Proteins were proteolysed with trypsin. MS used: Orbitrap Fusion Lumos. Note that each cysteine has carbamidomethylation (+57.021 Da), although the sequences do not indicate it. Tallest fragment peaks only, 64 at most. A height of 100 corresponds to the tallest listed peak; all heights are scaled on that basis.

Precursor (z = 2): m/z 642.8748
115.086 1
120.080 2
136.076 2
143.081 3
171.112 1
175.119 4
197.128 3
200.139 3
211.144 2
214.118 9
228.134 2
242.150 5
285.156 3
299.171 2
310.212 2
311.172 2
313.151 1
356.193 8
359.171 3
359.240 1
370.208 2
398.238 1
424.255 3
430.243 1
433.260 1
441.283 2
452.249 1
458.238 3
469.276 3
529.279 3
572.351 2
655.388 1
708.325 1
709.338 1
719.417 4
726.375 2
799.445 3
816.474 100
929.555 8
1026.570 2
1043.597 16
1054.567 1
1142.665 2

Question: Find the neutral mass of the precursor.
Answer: That works out to 1283.735 Da: (m/z − 1.00728) × 2.

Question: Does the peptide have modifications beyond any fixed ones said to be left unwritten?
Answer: No reportable modification.

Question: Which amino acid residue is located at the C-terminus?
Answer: Arginine, symbol R.

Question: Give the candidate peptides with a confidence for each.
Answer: AAVNIPFNVAIR (prob. 99%)

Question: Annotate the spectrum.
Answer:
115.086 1 a2
120.080 2 imm. F
136.076 2 none
143.081 3 b2
171.112 1 int. AV
175.119 4 y1
197.128 3 none
200.139 3 int. NI-CO
211.144 2 int. IP
214.118 9 int. VN
228.134 2 int. NI
242.150 5 b3
285.156 3 int. AVN
299.171 2 none
310.212 2 none
311.172 2 none
313.151 1 none
356.193 8 b4
359.171 3 int. PFN
359.240 1 y3
370.208 2 none
398.238 1 int. AVNI
424.255 3 int. VNIP
430.243 1 none
433.260 1 none
441.283 2 y4-NH3
452.249 1 b5-NH3
458.238 3 int. PFNV
469.276 3 b5
529.279 3 int. PFNVA
572.351 2 y5
655.388 1 none
708.325 1 none
709.338 1 none
719.417 4 y6
726.375 2 none
799.445 3 y7-NH3
816.474 100 y7
929.555 8 y8
1026.570 2 y9-NH3
1043.597 16 y9
1054.567 1 none
1142.665 2 y10